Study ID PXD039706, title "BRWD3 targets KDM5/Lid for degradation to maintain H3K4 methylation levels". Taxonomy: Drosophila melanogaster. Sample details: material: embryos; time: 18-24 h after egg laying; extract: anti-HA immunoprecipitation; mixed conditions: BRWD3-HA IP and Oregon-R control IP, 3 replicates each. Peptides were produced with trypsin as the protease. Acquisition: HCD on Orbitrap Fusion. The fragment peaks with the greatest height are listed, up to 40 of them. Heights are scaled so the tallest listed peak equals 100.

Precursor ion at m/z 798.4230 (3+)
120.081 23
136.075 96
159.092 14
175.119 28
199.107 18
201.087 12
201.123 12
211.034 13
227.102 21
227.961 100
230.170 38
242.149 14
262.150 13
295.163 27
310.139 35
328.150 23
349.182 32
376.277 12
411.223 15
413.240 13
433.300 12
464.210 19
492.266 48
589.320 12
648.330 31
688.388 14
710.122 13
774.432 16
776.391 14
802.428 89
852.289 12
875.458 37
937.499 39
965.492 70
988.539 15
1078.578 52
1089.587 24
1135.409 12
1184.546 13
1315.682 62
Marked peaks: 175.119: y1; 262.150: y2; 349.182: y3; 464.210: y4; 648.330: y6; 776.391: y7; 875.458: y8; 988.539: y9; 1089.587: y10; 1315.682: y12; 492.266: b2; 589.320: b3; 688.388: b4; 802.428: b6; 965.492: b7; 1078.578: b8; 774.432: a6; 937.499: a7; 199.107: internal PE-CO; 227.102: internal PE; 310.139: internal PET-H2O; 328.150: internal PET; 120.081: imm(F); 136.075: imm(Y); 230.170: whole tag
ID: (tmt)-DFPVGGYLPETIVQAIDSSR
Probability correct: 99%
Chemical formula: C105[13C]4H170N25[15N]O34 | Mass error: -0.2 ppm | Cleavages seen: 15 of 19 | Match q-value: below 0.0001 | Source protein: Toll-like receptor Tollo (Tollo, Q9V477) | Location: 1113-1132 | Neutral mass: 2392.247 Da | Residues the ladder does not order: D1-F2, P9-E10, A15-I16